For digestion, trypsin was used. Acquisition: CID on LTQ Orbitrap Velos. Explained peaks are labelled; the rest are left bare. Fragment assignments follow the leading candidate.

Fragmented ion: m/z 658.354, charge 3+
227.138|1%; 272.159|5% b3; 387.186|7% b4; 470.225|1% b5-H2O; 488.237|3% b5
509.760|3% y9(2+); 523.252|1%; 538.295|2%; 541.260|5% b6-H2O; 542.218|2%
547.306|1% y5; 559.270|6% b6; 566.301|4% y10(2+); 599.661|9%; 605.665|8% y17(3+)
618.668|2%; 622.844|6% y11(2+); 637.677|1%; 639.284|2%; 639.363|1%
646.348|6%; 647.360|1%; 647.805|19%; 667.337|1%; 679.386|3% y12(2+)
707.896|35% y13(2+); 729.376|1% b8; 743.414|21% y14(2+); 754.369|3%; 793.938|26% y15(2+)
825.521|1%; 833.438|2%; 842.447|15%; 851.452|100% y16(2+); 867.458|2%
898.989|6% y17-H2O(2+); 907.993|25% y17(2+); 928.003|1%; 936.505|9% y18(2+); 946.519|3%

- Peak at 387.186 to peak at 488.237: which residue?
  The match is threonine (T): gap 101.051, residue mass 101.048.

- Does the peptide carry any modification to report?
  Nope.

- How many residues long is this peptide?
  A total of 19 residues.

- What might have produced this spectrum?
  1. TGIDTAGLLLEEGRPTTTK (confidence 99%)